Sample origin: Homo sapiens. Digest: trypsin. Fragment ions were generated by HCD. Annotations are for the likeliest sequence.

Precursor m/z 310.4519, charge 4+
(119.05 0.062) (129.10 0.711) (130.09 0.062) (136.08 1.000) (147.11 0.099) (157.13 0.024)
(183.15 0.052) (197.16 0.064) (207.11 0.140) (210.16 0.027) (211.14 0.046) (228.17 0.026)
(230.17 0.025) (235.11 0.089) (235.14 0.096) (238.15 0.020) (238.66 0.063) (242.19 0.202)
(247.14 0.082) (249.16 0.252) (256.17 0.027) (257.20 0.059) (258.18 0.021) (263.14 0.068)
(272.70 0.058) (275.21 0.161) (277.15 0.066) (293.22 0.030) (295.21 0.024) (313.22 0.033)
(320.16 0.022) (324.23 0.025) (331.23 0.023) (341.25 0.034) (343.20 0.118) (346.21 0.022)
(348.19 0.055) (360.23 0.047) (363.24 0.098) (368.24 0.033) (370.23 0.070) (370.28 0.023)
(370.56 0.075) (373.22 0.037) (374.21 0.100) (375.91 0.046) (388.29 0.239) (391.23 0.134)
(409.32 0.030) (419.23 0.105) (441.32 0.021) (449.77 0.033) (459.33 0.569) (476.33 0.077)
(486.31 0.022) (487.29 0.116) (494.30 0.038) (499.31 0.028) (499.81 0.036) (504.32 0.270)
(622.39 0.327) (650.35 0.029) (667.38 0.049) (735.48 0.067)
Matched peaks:
- y1, 147.11
- y2, 275.21
- y3, 388.29
- y4, 459.33
- y4²⁺, 230.17
- y5, 622.39
- y6, 735.48
- y6²⁺, 368.24
- y7²⁺, 449.77
- y8²⁺, 499.31
- y9³⁺, 375.91
- b2, 242.19
- b3, 341.25
- b4, 504.32
- y1-H2O, 129.10
- y1-NH3, 130.09
- y2-H2O, 257.20
- y2-NH3, 258.18
- y3-H2O, 370.28
- y4-H2O, 441.32
- b3-NH3, 324.23
- b4-H2O, 486.31
- b4-NH3, 487.29
- internal YA-CO, 207.11
- internal KV, 228.17
- internal YA, 235.11
- internal VY-CO, 235.14
- internal YI-CO, 249.16
- internal VY, 263.14
- internal YI, 277.15
- internal ALK, 313.22
- internal IYA, 348.19
- internal KVY, 391.23
- Y immonium, 136.08
- y8²⁺ 13C, 499.81
Ranked matches:
#1 IKVYIYALKK | confident
Modified residues: none | Theoretical neutral mass: 1237.7798 Da | Bonds covered: 9 of 9